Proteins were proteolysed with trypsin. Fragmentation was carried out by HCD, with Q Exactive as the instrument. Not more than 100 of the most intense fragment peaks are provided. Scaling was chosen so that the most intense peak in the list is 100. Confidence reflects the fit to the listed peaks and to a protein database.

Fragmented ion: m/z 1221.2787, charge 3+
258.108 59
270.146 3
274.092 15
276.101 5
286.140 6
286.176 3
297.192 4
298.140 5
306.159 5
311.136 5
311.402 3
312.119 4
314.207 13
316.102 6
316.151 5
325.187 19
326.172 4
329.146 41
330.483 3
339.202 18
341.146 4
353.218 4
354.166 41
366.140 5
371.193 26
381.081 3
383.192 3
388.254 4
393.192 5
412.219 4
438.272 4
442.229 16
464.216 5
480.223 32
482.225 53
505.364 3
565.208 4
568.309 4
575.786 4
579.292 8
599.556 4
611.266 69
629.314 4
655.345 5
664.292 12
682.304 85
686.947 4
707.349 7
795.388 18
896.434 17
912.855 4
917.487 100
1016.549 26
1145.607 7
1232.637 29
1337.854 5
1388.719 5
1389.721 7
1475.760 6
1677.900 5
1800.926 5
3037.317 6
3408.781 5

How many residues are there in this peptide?
Length: 35 residues.

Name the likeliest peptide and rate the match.
[Gln->pyro-Glu]-QELQEALTSMGLGSLFSSPNLSGVSEVPLQVSSMR
Conf.: near certain, 99%
Runners-up: none found

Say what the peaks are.
306.159	y_2
393.192	y_3
480.223	y_4
579.292	y_5
707.349	y_6
917.487	y_8
1016.549	y_9
1145.607	y_10
1232.637	y_11
1388.719	y_13
1475.760	y_14
354.166	b_3
482.225	b_4
611.266	b_5
682.304	b_6
795.388	b_7
896.434	b_8
464.216	b_4-H2O
664.292	b_6-H2O
326.172	a_3
258.108	QE internal
276.101	SMG internal
286.176	ALT internal
298.140	VSE-H2O internal
311.136	QEA-H2O internal
316.151	VSE internal
325.187	PNL internal
329.146	QEA internal
339.202	PLQ internal
371.193	ELQ internal
412.219	SPNL internal
438.272	VPLQ internal
442.229	LQEA internal
568.309	PNLSGV internal
1389.721	y_13 iso1

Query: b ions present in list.
b3, b4, b5, b6, b7 and b8.